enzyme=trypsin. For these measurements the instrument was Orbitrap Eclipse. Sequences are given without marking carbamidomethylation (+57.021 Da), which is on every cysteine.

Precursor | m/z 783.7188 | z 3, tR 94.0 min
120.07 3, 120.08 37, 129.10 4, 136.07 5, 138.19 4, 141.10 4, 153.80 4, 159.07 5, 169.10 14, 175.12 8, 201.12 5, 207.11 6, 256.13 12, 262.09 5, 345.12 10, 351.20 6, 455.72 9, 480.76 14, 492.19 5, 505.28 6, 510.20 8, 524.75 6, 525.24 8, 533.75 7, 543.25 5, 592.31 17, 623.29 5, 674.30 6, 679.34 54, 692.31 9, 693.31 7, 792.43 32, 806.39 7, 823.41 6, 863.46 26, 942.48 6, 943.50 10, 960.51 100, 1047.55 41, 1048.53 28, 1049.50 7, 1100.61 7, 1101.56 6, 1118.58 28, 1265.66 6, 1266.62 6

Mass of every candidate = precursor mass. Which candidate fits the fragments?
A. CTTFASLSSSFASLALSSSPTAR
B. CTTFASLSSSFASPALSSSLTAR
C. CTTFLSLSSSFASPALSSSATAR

C, sequence CTTFLSLSSSFASPALSSSATAR.

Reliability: 99%
Labelled peaks: immonium F (120.08); internal PA-CO (141.10); internal PA (169.10); y1 (175.12); internal LS (201.12); internal ASP (256.13); b2 (262.09); b3-H2O (345.12); y10 2+ (480.76); b4-H2O (492.19); y5 (505.28); b4 (510.20); y6 (592.31); b5 (623.29); y7 (679.34); b6-H2O (692.31); y8 (792.43); b7 (823.41); y9 (863.46); y10 (960.51); y11 (1047.55); y12-NH3 (1101.56); y12 (1118.58); y13 (1265.66)